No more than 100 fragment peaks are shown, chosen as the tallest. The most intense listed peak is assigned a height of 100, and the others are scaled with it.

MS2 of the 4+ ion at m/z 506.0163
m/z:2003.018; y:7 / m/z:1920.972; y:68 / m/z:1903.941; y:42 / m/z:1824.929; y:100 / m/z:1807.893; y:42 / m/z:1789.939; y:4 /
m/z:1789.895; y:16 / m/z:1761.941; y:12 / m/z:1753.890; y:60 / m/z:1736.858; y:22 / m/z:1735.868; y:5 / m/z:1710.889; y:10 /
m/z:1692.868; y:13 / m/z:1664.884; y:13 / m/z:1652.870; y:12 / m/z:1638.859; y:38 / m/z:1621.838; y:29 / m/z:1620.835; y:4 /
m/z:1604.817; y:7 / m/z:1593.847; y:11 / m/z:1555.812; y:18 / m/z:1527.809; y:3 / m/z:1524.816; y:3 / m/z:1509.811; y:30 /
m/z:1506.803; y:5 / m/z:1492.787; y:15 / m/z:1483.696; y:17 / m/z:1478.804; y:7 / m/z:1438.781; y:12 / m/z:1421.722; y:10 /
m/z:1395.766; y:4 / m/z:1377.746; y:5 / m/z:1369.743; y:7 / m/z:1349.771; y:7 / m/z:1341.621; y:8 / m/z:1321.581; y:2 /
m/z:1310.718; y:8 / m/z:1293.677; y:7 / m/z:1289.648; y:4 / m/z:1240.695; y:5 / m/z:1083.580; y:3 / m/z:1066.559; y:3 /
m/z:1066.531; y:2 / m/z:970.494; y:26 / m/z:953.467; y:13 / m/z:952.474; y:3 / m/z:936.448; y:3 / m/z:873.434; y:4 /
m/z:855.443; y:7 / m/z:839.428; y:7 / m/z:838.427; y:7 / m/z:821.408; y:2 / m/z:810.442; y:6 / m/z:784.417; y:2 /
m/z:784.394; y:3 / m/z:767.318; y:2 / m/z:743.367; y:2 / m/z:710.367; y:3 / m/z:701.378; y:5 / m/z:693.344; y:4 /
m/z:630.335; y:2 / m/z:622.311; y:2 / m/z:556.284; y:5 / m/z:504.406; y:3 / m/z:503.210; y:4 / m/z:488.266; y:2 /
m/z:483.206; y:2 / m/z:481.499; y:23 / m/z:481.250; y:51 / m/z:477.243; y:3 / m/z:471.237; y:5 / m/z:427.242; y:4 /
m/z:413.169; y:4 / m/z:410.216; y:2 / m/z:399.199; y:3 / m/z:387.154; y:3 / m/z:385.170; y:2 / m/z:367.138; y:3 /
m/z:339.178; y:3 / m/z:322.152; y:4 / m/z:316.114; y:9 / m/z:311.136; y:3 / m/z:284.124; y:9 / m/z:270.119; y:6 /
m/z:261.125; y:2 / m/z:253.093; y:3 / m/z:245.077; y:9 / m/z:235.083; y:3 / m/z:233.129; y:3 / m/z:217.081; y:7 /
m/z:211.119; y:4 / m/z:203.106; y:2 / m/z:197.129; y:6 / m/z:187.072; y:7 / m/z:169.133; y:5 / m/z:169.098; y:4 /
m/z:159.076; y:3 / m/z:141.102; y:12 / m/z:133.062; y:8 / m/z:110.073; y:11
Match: VPADEAQARIPYARVNHN
Probability: 0.99
Also possible: none close
PTMs: none
Calculated mass: 2020.0239 Da
Error: +6.0 ppm
Share of listed intensity explained: 60%
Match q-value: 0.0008
Protein: 5'-3' exonuclease PLD3 (PLD3, Q8IV08)
Position in protein: 400-417
Observed mass: 2020.036 Da
Order not fixed by the main ion series: A8-R9, A13-N16
Fragment ions: 1824.929 -> y16; 1753.890 -> y15; 481.250 -> y17 4+; 1807.893 -> y16-NH3; 1638.859 -> y14; 1509.811 -> y13; 1621.838 -> y14-NH3; 970.494 -> y8; 481.499 -> y17 4+ 13C; 1736.858 -> y15-NH3; 1492.787 -> y13-NH3; 953.467 -> y8-NH3; 141.102 -> PA-CO internal; 1438.781 -> y12; 110.073 -> immonium H; 316.114 -> ADE internal; 284.124 -> PAD internal; 245.077 -> DE internal; 133.062 -> y1; 1310.718 -> y11; 1293.677 -> b12-H2O; 187.072 -> AD internal; 810.442 -> b15-H2O 2+; 270.119 -> y2; 197.129 -> b2; 169.133 -> a2; 701.378 -> PYARVN internal; 1735.868 -> y15-H2O; 873.434 -> y7; 427.242 -> AQAR internal; 413.169 -> PADE internal; 693.344 -> y6-NH3; 169.098 -> PA internal; 477.243 -> y8-NH3 2+; 159.076 -> AD-CO internal; 1083.580 -> y9; 387.154 -> ADEA internal; 233.129 -> PY-CO internal; 710.367 -> y6; 952.474 -> y17-H2O 2+; 253.093 -> y2-NH3; 1066.559 -> y9-NH3; 367.138 -> y3-NH3; 488.266 -> PYAR internal; 622.311 -> y5-NH3; 261.125 -> PY internal; 630.335 -> b17 3+

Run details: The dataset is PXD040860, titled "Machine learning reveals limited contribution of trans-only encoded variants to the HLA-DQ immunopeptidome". The origin of the sample is Homo sapiens. Sample conditions: run type: fraction series; strain: IHW09090; material: HLA-homozygous B lymphoblastoid cells; medium: RPMI with 15% fetal bovine serum and sodium pyruvate; extract: HLA-DQ-bound peptides (SPVL3 antibody affinity eluate); fraction: RP-HPLC fraction 18. No protease was added before measurement. Analysis was carried out on TripleTOF 5600.